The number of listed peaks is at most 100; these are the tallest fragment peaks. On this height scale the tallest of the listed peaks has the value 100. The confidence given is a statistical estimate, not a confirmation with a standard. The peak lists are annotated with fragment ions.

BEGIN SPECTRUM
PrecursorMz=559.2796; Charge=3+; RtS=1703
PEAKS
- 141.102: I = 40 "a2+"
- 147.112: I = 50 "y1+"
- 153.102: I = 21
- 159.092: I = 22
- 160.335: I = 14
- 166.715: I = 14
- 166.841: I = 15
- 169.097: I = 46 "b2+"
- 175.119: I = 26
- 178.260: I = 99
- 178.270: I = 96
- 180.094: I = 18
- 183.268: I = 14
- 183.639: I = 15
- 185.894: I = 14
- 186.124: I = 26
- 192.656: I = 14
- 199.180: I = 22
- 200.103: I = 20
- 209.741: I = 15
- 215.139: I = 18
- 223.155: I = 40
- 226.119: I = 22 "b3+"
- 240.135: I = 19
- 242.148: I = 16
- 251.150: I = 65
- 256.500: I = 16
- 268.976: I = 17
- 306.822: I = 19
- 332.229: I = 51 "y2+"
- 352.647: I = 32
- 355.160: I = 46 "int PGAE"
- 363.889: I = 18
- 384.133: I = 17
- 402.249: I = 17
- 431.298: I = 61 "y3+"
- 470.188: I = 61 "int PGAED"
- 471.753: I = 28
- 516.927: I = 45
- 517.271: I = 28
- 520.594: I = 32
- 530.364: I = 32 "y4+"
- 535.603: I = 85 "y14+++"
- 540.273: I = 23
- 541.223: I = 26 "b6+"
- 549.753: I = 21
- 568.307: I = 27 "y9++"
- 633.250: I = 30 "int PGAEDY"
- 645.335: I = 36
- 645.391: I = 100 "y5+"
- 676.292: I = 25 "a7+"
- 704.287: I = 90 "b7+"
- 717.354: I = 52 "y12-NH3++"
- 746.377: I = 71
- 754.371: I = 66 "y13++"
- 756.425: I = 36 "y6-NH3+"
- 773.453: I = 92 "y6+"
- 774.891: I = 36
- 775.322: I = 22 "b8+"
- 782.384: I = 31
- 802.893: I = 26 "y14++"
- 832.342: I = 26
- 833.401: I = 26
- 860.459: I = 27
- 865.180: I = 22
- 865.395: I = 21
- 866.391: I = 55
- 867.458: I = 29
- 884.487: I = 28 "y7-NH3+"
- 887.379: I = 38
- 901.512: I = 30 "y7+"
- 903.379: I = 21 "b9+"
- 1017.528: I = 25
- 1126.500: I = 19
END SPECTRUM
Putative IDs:
1) APGAEDYAQQDVVK[+57.0215]K, probability 85%
2) APGAEDYAQQDVVKK[+57.0215], probability 5%
The peaks do not settle the modification site.
Calculated mass: 1674.8213 Da | Precursor mass error: -2.6 ppm | Matched intensity: 45% | Bond coverage: 12 of 14 | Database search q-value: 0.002 | Source protein: 2',3'-cyclic-nucleotide 3'-phosphodiesterase (CNP, A0A096P5R1) | Residues: 262-276

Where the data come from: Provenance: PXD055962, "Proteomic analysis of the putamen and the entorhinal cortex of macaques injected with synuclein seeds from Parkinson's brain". Sample conditions: organism: Papio (baboon). Cleavage enzyme: trypsin. Instrument: Orbitrap Fusion Lumos; fragmentation: HCD.